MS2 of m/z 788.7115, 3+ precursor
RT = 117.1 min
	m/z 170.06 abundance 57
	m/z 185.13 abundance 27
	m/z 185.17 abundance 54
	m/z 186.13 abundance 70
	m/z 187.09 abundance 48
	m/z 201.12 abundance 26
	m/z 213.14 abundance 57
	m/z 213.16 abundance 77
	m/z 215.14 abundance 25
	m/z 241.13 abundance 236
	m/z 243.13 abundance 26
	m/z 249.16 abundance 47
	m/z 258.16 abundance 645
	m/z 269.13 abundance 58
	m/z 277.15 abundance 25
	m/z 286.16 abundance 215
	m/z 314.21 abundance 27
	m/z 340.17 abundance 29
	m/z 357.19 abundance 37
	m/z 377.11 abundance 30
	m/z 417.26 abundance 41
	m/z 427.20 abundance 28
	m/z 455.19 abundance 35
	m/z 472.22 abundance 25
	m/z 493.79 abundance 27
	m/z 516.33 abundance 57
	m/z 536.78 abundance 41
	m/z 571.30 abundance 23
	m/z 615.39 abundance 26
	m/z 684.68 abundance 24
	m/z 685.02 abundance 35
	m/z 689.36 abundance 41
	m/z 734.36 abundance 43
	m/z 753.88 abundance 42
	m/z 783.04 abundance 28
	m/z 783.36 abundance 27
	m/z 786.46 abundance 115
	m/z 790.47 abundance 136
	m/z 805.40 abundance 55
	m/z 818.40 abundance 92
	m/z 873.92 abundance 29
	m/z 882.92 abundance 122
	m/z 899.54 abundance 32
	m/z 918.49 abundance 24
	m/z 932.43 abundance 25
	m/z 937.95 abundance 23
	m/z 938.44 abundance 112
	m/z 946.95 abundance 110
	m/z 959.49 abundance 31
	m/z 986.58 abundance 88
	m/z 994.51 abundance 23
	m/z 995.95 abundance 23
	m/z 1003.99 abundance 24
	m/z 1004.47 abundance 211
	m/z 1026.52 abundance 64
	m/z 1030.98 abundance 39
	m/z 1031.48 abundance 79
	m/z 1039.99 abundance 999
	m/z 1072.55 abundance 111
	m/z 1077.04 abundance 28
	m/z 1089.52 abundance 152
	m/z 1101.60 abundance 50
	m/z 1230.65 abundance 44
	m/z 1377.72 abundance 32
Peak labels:
417.26 y3
516.33 y4
615.39 y5
786.46 y7
899.54 y8
986.58 y9
493.79 y9++
1101.60 y10
1230.65 y11
1377.72 y12
689.36 y12++
753.88 y13++
818.40 y14++
882.92 y15++
946.95 y16++
1004.47 y17++
1039.99 y18++
1089.52 y19++
286.16 b2
357.19 b3
472.22 b4
873.92 y15-H2O++
937.95 y16-H2O++
938.44 y16-NH3++
995.95 y17-NH3++
1030.98 y18-H2O++
1031.48 y18-NH3++
258.16 a2
783.04 precursor-NH3+++
201.12 int. SL
Best match: WVADQEEEFEDSLGNVVNRK (confidence 0.99)
Modified residues: none | Calculated mass: 2363.1030 Da | Bond coverage: 16 of 19 | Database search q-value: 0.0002 | Measured neutral mass: 2363.113 Da | Order not fixed by the main ion series: G14-N15, N18-K20

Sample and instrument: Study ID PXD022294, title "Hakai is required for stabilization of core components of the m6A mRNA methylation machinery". The sample comes from Drosophila melanogaster. Sample details: strain: S2R+; material: cells; silac mix: Hakai knockdown (heavy) vs lacZ control knockdown (light), forward. Proteins were subjected to digestion with trypsin. MS instrument: Q Exactive Plus | fragmentation: HCD.